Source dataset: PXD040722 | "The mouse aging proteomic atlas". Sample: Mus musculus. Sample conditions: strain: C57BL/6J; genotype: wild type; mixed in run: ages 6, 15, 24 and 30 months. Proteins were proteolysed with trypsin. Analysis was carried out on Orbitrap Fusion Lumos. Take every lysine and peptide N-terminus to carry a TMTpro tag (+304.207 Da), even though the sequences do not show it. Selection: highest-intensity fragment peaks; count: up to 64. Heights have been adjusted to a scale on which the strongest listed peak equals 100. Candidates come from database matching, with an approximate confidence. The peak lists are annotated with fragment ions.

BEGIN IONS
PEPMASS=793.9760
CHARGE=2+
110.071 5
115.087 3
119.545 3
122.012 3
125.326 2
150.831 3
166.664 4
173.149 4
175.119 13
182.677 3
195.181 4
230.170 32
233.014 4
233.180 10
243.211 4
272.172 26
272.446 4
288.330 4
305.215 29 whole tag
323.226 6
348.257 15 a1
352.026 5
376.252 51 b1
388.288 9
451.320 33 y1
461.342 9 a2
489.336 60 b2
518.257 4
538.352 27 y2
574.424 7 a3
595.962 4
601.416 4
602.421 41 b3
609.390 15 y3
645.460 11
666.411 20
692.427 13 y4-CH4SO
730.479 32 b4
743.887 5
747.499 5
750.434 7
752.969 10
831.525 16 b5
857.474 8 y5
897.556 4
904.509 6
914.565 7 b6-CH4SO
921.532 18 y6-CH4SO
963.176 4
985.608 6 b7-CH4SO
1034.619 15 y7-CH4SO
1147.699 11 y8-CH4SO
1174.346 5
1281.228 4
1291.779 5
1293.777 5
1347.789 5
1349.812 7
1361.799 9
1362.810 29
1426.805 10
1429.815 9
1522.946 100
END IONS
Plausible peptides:
1. ALLQTM[Oxidation]ASK (99%)
Elemental formula: C57[13C]14H125N13[15N]4O20S
Calculated monoisotopic mass: 1585.9359 Da
Matched intensity: 49%
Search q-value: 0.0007
From protein: HEAT repeat-containing protein 3 (Heatr3, Q8BQM4)
Neutral mass: 1585.937 Da
Residues the ladder does not order: none